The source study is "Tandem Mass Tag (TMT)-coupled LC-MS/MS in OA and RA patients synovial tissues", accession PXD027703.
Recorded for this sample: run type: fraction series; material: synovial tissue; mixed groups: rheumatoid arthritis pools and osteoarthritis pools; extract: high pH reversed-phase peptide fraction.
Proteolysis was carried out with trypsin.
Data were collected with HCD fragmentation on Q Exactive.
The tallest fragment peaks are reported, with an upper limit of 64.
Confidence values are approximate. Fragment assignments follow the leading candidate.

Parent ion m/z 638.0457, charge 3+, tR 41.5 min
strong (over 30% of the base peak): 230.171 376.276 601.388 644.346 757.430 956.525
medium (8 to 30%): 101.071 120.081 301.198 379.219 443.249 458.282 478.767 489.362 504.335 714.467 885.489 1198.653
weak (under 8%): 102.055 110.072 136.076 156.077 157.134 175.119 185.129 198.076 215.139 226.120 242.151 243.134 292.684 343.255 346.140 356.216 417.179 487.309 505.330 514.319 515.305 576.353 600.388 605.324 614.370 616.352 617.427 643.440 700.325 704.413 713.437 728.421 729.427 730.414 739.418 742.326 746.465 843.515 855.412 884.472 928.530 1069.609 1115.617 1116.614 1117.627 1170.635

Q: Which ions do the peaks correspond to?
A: y1 (376.28), y2 (504.34), y3 (601.39), y3²⁺ (301.20), y4 (714.47), y5 (843.52), y7²⁺ (514.32), b1 (343.26), b2 (458.28), b3 (515.31), b4 (644.35), b5 (757.43), b6 (885.49), b7 (956.53), b8 (1069.61), b9 (1198.65), y3-NH3²⁺ (292.68), b5-H2O (739.42), a3 (487.31), a4 (616.35), a7 (928.53), int(AL-CO) (157.13), int(AL) (185.13), int(EI-CO) (215.14), int(PQ) (226.12), int(IQ) (242.15), int(EI) (243.13), int(LEL) (356.22), Q immonium (101.07), E immonium (102.06), intact tag (230.17)

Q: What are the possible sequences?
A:
  [TMT6plex]-LN[Deamidated]GEIQALELPQK[TMT6plex], very high

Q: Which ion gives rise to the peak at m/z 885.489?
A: m/z: 885.489 | Ion: b6 | Description: the first 6 residues (LNGEIQ), charge 1+

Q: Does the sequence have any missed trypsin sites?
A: Missed cleavages: none.